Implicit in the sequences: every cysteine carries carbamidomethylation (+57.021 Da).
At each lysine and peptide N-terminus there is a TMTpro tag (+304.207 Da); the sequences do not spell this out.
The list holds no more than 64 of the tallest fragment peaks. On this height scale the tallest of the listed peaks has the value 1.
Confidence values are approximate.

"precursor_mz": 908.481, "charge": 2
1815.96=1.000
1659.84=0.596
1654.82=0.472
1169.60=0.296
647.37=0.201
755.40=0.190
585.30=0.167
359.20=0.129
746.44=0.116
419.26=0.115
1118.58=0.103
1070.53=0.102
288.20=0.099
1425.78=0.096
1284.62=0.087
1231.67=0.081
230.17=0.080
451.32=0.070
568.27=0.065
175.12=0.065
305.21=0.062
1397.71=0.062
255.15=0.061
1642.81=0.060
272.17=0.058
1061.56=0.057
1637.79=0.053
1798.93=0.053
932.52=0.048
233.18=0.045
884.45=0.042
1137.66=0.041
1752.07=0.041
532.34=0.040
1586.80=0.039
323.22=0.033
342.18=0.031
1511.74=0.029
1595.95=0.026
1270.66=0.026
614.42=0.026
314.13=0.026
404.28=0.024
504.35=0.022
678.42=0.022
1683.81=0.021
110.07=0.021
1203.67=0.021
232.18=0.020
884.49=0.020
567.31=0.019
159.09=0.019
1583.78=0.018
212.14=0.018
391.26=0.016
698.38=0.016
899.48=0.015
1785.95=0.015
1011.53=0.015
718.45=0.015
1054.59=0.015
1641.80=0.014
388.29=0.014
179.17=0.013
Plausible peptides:
- NIDVWEGIPESPR | 99%
Formula: C75[13C]7H127N19[15N]2O25 | Theoretical neutral mass: 1814.9488 Da | Intensity explained: 61% | Bond coverage: 11 of 12 | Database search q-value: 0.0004 | Protein match: Matrix metalloproteinase-14 (MMP14, A0A9F2WDJ4) | Species: Python bivittatus | Neutral mass: 1814.947 Da | Order not shown by the fragments: P9-E10
Annotated peaks:
| m/z | ion |
|---|---|
| 1815.96 | prec |
| 1169.60 | y10 |
| 647.37 | b3 |
| 755.40 | y7 |
| 585.30 | y5 |
| 359.20 | y3 |
| 746.44 | b4 |
| 419.26 | b1 |
| 1118.58 | b7 |
| 1070.53 | y9 |
| 1284.62 | y11 |
| 1231.67 | b8 |
| 568.27 | y5-NH3 |
| 175.12 | y1 |
| 305.21 | intact tag |
| 1397.71 | y12 |
| 255.15 | y2-NH3 |
| 272.17 | y2 |
| 1061.56 | b6 |
| 932.52 | b5 |
| 884.45 | y8 |
| 532.34 | b2 |
| 342.18 | y3-NH3 |
| 314.13 | PES internal |
| 504.35 | a2 |
| 1203.67 | a8 |
| 159.09 | imm W |
| 391.26 | a1 |
| 698.38 | y6 |
| 899.48 | prec-H2O^2+ |
| 718.45 | a4 |

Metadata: The analysed material came from Python bivittatus. Conditions of this sample: material: heart ventricle tissue; mixed: pooled feeding timepoints (TMT multiplex). The peptides come from proteins digested with trypsin. Data acquired on Q Exactive HF-X. Where isotope peaks gave a fragment's charge, it was converted to its singly charged m/z.